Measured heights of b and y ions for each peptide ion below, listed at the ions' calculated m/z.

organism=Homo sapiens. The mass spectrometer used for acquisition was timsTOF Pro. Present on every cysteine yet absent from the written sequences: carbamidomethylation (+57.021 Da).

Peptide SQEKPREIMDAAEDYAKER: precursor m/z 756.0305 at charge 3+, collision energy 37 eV
'455.717','10000' [y7++]
'678.832','9512' [b12++]
'643.314','7568' [b11++]
'981.464','7407' [y8]
'526.754','6001' [y9++]
'304.162','5894' [y2]
'800.867','5894' [b14++]
'607.795','5352' [b10++]
'503.294','4973' [y4]
'666.357','4919' [y5]
'743.354','4055' [b13++]
'781.384','4055' [y6]
'570.288','3513' [b5]
'428.220','3352' [b7++]
'1099.556','3242' [b9]
'1025.997','3027' [y17++]
'1052.501','2864' [y9]
'968.516','2217' [b8]
'910.427','1838' [y7]
'1214.583','1676' [b10]
'1167.528','973' [y10]
'1696.796','486' [y14]

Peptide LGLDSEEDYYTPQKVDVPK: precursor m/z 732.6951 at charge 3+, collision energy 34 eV
'956.944','10000' [y16++]
'244.166','8296' [y2]
'343.234','7983' [y3]
'899.431','7983' [y15++]
'587.827','7363' [y10++]
'1041.997','6978' [y18++]
'855.915','6899' [y14++]
'1174.647','6743' [y10]
'615.298','6665' [b6]
'399.224','6279' [b4]
'486.256','5894' [b5]
'1013.486','5894' [y17++]
'685.424','4883' [y6]
'859.368','4573' [b8]
'1011.583','2947' [y9]
'1022.431','2791' [b9]
'910.536','930' [y8]

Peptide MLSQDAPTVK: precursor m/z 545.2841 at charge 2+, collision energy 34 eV
'444.282','10000' [y4]
'845.436','8066' [y8]
'515.319','6401' [y5]
'246.181','4934' [y2]
'630.346','4199' [y6]
'758.404','3667' [y7]
'958.520','2400' [y9]
'245.132','867' [b2]

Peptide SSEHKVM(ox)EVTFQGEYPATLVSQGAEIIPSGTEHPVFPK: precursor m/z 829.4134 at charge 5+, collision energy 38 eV
'598.309','10000' [y11++]
'646.303','5679' [b11++]
'710.332','5342' [b12++]
'522.245','5146' [b9++]
'654.851','5049' [y12++]
'839.944','5049' [y16++]
'884.896','4612' [b15++]
'1019.465','4417' [b18++]
'572.769','4077' [b10++]
'803.364','3979' [b14++]
'947.489','3496' [y18++]
'1053.565','3350' [y20++]
'569.268','2573' [b5]
'711.393','2573' [y13++]
'738.843','2379' [b13++]
'775.914','1748' [y14++]
'1195.611','1505' [y11]

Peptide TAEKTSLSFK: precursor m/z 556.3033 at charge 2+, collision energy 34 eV
'381.213','10000' [y3]
'581.329','9585' [y5]
'294.181','8750' [y2]
'494.297','8750' [y4]
'682.377','8438' [y6]
'302.135','8228' [b3]
'810.472','6353' [y7]
'939.515','6147' [y8]
'818.425','5728' [b8]
'531.277','4480' [b5]
'618.309','3855' [b6]

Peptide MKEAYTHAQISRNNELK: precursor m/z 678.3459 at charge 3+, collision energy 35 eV
'887.448','10000' [y15++]
'260.143','6167' [b2]
'887.420','5776' [b15++]
'951.495','5444' [y16++]
'822.926','4612' [y14++]

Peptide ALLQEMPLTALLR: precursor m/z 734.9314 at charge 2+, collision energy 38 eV
'783.509','10000' [y7]
'914.549','3232' [y8]
'298.213','3157' [b3]
'555.314','2927' [b5]
'1068.576','2927' [b10]
'686.456','2891' [y6]
'1043.592','2700' [y9]
'686.354','2625' [b6]
'573.372','2585' [y5]
'1284.734','1863' [y11]
'1171.650','1825' [y10]
'472.324','1787' [y4]
'896.491','1445' [b8]

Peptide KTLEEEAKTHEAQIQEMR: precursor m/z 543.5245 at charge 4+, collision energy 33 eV
'676.345','10000' [y5]
'472.277','8267' [b4]
'563.261','4268' [y4]
'730.362','2734' [b6]
'804.403','1600' [y6]